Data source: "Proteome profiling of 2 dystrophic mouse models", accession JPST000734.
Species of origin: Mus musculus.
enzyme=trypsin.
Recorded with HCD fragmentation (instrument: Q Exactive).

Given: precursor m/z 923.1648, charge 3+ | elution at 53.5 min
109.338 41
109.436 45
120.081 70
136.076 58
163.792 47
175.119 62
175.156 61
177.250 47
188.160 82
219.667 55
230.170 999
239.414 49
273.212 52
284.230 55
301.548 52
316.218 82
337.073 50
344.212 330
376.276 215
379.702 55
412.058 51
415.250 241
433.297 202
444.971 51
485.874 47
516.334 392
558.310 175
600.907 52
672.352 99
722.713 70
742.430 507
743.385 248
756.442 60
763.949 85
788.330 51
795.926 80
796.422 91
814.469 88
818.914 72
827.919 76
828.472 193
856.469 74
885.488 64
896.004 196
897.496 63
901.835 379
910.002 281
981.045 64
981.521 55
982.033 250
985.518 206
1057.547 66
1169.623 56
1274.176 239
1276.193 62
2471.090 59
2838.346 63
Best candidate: [TMT6plex]-NAE[Methyl]NAIEALK[TMT6plex]EYE[Methyl]PEM[Oxidation]GK[TMT6plex]
Confidence in the match: 0.60
Next best: [TMT6plex]-NAE[Methyl]NAIEALK[TMT6plex]EYEPE[Methyl]M[Oxidation]GK[TMT6plex] (0.20); [TMT6plex]-NAE[Methyl]NAIEALK[TMT6plex]EYE[Methyl]P[Oxidation]EMGK[TMT6plex] (0.05)
The doubt is over which residue is modified.
Observed mass: 2766.473 Da
Assignments for the leading candidate: 136.076 = imm(Y) | 230.170 = cleaved tag | 316.218 = a1 | 344.212 = b1 | 376.276 = y1 | 415.250 = b2 | 433.297 = y2 | 516.334 = y3-CH4SO | 558.310 = b3 | 672.352 = b4 | 742.430 = y5-CH4SO | 743.385 = b5 | 763.949 = b10²⁺ | 828.472 = b11²⁺ | 856.469 = b6 | 885.488 = y6-CH4SO | 901.835 = precursor-CH4SO³⁺ | 910.002 = b12²⁺ | 981.521 = b13²⁺ | 985.518 = b7 | 1169.623 = b9